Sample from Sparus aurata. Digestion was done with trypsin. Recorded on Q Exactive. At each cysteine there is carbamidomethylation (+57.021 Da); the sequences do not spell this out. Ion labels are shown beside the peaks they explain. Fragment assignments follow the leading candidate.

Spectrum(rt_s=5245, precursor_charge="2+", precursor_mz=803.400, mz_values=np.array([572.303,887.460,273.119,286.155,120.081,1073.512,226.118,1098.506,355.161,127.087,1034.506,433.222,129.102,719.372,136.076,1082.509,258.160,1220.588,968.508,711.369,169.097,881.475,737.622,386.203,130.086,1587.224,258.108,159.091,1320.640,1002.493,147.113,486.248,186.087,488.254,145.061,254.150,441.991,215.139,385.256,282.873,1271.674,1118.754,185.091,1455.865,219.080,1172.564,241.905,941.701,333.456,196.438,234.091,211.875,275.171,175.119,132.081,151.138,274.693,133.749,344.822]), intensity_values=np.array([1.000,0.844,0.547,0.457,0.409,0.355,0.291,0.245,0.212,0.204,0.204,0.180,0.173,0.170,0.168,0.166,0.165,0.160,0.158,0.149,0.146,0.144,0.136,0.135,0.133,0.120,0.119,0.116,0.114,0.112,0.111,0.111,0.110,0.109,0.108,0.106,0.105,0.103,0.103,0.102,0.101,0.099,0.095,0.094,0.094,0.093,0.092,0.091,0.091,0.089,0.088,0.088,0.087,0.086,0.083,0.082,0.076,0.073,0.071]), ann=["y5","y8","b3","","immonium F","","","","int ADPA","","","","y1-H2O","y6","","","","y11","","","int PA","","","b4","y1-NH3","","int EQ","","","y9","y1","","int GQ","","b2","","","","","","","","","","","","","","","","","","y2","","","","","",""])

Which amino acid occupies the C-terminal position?
Lysine [K].

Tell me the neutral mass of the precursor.
In daltons, 1604.785, from (m/z − 1.00728) × 2.

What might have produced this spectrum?
SGQLFADPAFPAEQK
Reliability: secure, 99%

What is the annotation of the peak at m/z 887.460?
The peak at m/z 887.460 comes from y8, that is, the last 8 residues (PAFPAEQK), charge 1+.

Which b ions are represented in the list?
b2, b3 and b4.

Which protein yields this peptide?
Calpain 12 (capn12, A0A671VZW4), residues 43 to 57.

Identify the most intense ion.
m/z 572.303, ion y5, the last 5 residues (PAEQK), charge 1+.